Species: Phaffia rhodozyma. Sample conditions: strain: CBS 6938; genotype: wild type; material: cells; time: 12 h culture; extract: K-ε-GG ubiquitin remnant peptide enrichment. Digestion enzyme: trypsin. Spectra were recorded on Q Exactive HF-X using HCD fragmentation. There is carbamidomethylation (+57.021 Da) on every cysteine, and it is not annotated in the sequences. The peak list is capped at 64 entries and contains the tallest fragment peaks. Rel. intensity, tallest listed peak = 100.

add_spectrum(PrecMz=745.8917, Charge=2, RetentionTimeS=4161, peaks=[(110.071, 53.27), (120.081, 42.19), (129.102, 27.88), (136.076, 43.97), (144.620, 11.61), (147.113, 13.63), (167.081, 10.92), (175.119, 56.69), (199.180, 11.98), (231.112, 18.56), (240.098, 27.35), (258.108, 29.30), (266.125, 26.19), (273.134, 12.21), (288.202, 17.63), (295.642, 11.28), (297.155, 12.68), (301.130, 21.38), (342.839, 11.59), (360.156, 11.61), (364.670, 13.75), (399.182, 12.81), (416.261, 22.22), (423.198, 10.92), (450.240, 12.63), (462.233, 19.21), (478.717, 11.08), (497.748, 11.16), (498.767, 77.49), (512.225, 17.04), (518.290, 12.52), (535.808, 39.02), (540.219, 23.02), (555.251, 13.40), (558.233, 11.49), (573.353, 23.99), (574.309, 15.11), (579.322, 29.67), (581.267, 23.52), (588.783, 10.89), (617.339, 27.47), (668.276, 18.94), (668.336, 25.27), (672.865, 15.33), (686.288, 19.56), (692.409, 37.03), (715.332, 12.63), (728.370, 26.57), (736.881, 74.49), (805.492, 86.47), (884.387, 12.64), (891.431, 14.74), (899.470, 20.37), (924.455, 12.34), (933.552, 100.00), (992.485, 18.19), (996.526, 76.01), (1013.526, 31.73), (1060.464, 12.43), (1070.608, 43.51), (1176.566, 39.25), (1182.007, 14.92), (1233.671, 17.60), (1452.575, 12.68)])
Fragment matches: 175.119 = y1 | 288.202 = y2 | 416.261 = y4 | 579.322 = y5 | 692.409 = y6 | 805.492 = y7 | 933.552 = y8 | 1070.608 = y9 | 535.808 = y9++ | 1233.671 = y10 | 617.339 = y10++ | 258.108 = b2 | 558.233 = b4 | 686.288 = b5 | 240.098 = b2-H2O | 540.219 = b4-H2O | 668.276 = b5-H2O | 736.881 = parent-H2O++ | 266.125 = int. HQ | 273.134 = int. YH-CO | 301.130 = int. YH | 110.071 = imm(H) | 136.076 = imm(Y)
Peptide candidates:
#1 EQYHQLLYGALR: 99%
Calculated monoisotopic mass: 1489.7678 Da
Precursor mass error: +0.7 ppm
Intensity explained: 51%
Bonds covered: 9 of 11
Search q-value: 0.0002
Protein's organism: Phaffia rhodozyma
Observed mass: 1489.769 Da
Order not fixed by the main ion series: E1-Q2, G9-A10